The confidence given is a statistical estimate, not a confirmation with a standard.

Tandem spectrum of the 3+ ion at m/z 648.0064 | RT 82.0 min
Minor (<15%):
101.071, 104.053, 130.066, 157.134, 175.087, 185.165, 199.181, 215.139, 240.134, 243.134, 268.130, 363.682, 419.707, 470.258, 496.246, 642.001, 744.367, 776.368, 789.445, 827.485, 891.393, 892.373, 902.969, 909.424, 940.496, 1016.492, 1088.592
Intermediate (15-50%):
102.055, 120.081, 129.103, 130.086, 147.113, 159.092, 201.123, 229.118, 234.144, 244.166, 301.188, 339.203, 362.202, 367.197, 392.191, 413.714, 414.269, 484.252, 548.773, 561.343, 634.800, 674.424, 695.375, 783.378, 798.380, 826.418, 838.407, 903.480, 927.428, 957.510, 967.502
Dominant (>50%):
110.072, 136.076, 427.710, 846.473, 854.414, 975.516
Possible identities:
#1 HMRVMAGALEGDLFIGPK [very high, 99%]
Modifications: none
Monoisotopic mass: 1940.9965 Da
Precursor error: +0.5 ppm
Explained intensity: 65%
Bonds covered: 13 of 17
Neutral mass: 1940.997 Da
Residues the ladder does not order: M2-A6
Fragment ions: b8 at 854.414, b8 2+ at 427.710, y8 at 846.473, y9 at 975.516, H immonium at 110.072, y1 at 147.113, F immonium at 120.081, y3 at 301.188, y1-H2O at 129.103, b7 2+ at 392.191, b7 at 783.378, int. DL at 229.118, y2 at 244.166, a8 at 826.418, b12 2+ at 634.800, b9 2+ at 484.252, y1-NH3 at 130.086, E immonium at 102.055, y4 at 414.269, int. DL-CO at 201.123, b10 2+ at 548.773, b9 at 967.502, y6 at 674.424, y9-H2O at 957.510, y5 at 561.343, int. LE-CO at 215.139, M immonium at 104.053, y10 at 1088.592, y17 2+ at 902.969, int. LE at 243.134, y7 at 789.445, b6 2+ at 363.682, precursor-H2O 3+ at 642.001

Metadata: Sample species: Mus musculus. Sample conditions: strain: C57BL/10J; extract: SDS lysate, MED FASP LysC and trypsin digest. Protein cleavage by trypsin. For these measurements the instrument was Q Exactive HF and fragmentation was done by HCD.